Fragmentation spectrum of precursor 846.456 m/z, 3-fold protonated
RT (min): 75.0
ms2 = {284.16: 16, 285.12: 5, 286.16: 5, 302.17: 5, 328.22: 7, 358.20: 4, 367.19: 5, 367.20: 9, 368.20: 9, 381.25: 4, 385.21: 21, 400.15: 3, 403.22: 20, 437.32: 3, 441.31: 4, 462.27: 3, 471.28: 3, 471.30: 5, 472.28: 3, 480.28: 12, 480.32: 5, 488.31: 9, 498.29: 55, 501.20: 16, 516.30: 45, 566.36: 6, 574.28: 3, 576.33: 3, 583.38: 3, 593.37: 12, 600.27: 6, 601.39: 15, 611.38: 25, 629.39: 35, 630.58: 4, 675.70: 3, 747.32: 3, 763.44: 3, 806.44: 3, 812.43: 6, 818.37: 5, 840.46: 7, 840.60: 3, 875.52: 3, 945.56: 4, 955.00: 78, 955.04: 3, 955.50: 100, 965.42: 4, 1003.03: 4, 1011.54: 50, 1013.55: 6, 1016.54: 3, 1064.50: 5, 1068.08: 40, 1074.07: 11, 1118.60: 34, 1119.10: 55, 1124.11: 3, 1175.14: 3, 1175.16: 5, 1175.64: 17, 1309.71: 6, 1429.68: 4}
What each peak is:
285.12: y2 +EH
400.15: y3 +D
501.20: y4 +T
600.27: y5 +V
747.32: y6 +F
818.37: y7 +A
1064.50: y9 +VF
1429.68: y12 +HEV
955.00: y17²⁺
1011.54: y18²⁺ +I
1068.08: y19²⁺ +L
1118.60: y20²⁺ +T
1175.14: y21²⁺ +L
302.17: b3 +STL
403.22: b4 +T
516.30: b5 +L
629.39: b6 +I
284.16: b3-H2O
385.21: b4-H2O
498.29: b5-H2O
611.38: b6-H2O
488.31: a5
601.39: a6
840.46: parent-H2O³⁺
328.22: internal-LTL
381.25: internal-PLLG
441.31: internal-LTLI
480.32: internal-PLLGV
955.50: y17²⁺+i
1119.10: y20²⁺+i
First choice: STLTLIPLLGVHEVVFAFVTDEH (confidence 99%)
Mods: none
Formula: C119H185N27O34
Monoisotopic mass: 2536.3577 Da
Bond coverage: 13 of 22
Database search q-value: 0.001
Protein match: Glucagon receptor (GCGR, P47871)
Residues: 350-372
Neutral mass: 2536.346 Da
Peptide ends: one end was not made by the enzyme
Order not shown by the fragments: S1-T2, P7-V11, H12-V14, V15-F16, E22-H23

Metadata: The sample analysed here came from Homo sapiens. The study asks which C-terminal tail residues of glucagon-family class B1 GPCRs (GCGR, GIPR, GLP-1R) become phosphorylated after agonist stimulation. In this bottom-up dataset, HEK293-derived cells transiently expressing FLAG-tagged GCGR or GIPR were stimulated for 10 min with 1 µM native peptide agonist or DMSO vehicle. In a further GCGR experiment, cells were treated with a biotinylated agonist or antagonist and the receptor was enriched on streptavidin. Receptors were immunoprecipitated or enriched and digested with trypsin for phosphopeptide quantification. Sample conditions: strain: FreeStyle 293-F; material: cells; treatment: glucagon (1-29); dose: 1 µM; time: 10 min. The protein sample was treated with trypsin for digestion.